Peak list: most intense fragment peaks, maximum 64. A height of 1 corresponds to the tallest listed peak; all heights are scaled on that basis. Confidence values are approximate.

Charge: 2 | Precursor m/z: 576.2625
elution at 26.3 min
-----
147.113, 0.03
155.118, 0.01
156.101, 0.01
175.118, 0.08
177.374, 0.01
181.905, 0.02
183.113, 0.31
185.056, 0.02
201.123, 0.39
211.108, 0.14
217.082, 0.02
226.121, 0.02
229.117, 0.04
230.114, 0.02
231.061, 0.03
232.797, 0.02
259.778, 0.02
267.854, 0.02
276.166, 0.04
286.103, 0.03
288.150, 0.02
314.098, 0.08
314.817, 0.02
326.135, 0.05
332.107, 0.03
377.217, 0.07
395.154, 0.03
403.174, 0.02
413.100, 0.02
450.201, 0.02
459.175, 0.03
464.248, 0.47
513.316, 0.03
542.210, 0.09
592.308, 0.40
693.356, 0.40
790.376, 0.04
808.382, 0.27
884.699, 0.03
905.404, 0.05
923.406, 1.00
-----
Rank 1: EVDDTQSTTR (0.99)
Formula: C44H74N14O22 | Matched intensity: 81% | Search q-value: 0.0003
Peak labels: y1 175.118, y2 276.166, y3 377.217, y4 464.248, y5 592.308, y6 693.356, y7 808.382, y8 923.406, b2 229.117, b4 459.175, y7-18 790.376, y8-18 905.404, b2-18 211.108, b3-18 326.135, b5-18 542.210, a2 201.123, internal-DT 217.082, internal-TQ 230.114, internal-DD 231.061

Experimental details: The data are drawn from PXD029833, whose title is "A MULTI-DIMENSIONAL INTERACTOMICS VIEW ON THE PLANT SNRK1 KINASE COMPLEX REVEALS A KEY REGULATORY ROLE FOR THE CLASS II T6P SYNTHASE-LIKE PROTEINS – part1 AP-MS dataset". Species of origin: Arabidopsis thaliana. The digest was prepared with trypsin.